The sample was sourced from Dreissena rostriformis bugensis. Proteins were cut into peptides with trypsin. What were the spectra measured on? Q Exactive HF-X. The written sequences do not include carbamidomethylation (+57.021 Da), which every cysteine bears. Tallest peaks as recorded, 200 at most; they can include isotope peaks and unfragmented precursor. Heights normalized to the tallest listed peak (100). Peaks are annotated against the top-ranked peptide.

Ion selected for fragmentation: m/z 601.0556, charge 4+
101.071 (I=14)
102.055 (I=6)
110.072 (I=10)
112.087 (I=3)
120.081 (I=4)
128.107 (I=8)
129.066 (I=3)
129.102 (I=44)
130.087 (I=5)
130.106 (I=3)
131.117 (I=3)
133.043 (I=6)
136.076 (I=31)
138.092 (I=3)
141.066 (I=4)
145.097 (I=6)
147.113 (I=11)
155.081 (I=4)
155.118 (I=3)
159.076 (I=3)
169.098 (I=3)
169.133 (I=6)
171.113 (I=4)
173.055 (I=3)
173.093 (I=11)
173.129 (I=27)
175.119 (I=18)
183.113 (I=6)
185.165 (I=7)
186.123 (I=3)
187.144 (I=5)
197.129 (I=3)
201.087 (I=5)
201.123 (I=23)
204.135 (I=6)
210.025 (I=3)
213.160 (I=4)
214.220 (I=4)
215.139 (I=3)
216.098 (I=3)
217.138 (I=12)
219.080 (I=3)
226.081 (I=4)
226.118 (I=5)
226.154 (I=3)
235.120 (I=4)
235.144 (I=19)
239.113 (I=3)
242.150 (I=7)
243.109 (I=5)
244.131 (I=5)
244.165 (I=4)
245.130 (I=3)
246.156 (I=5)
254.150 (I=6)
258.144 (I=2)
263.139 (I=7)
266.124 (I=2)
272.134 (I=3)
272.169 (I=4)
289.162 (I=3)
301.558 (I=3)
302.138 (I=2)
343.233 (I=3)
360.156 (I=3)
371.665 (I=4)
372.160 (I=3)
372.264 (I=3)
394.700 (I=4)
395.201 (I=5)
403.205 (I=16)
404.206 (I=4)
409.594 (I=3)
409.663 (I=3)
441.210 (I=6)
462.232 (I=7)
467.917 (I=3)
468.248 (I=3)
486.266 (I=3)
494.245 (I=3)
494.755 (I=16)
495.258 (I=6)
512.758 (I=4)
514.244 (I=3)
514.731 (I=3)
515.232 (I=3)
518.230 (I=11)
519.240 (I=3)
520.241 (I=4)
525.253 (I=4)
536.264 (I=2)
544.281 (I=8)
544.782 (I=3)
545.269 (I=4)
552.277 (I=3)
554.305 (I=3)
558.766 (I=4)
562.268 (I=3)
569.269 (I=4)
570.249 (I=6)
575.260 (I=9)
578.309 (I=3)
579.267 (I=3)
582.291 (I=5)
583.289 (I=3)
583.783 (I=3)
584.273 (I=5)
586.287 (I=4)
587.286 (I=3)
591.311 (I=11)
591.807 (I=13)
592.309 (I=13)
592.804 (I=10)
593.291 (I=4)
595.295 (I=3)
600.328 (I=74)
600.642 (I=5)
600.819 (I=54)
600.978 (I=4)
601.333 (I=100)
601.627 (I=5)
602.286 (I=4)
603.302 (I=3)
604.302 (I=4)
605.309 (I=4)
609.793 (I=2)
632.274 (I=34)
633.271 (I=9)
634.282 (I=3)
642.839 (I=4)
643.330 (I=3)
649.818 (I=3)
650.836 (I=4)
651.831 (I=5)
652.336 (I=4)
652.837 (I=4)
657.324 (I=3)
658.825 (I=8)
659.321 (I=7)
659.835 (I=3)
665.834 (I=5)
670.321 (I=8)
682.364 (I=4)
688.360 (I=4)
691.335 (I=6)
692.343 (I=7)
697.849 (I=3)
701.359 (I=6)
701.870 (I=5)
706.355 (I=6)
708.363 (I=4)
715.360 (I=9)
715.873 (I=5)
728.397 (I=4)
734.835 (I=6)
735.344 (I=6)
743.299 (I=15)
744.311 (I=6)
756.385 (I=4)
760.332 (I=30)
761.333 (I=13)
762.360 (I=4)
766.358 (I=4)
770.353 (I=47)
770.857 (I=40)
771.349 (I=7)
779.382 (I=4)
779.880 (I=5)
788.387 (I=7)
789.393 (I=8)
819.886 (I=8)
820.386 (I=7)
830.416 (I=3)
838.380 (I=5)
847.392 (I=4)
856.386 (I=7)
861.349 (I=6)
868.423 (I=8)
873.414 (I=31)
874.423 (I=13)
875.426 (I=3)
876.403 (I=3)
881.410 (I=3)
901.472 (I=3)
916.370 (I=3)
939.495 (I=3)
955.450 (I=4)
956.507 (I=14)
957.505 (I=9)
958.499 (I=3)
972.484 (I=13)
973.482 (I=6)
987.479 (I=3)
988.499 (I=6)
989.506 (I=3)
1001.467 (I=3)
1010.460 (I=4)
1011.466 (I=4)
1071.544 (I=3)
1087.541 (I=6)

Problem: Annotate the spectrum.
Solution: y1 +R at 175.119 | y2 +N at 289.162 | y3 +N at 403.205 | y4 +D at 518.230 | y5 +N at 632.274 | y6 +Q at 760.332 | y7 +I at 873.414 | y8 +V at 972.484 | b2 +VT at 201.123 | b13²⁺ at 658.825 | b14²⁺ +I at 715.360 | y2-NH3 at 272.134 | y6-NH3 at 743.299 | y6-H2O²⁺ at 371.665 | y6-NH3²⁺ at 372.160 | y7-NH3 at 856.386 | y8-NH3 at 955.450 | b2-H2O at 183.113 | b3-H2O at 254.150 | b12-NH3²⁺ at 586.287 | b13-H2O²⁺ at 649.818 | b14-H2O²⁺ at 706.355 | b15-NH3²⁺ at 756.385 | a2 at 173.129 | a3 at 244.165 | internal GTG at 216.098 | imm. Q at 101.071 | imm. E at 102.055 | imm. R-NH3 at 112.087 | y3 13C at 404.206 | y6 13C at 761.333 | y7 13C at 874.423 | y7 13C2 at 875.426 | y8 13C at 973.482

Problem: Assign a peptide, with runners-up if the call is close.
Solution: VTAEDKGTGSKNQIVIQNDNNR [0.99]
Probably mixed in: SSQAHLQEEPSGGVESR [z=3] - y6 at 604.302 | y7 at 691.335 | y8 at 788.387 | b8 at 881.410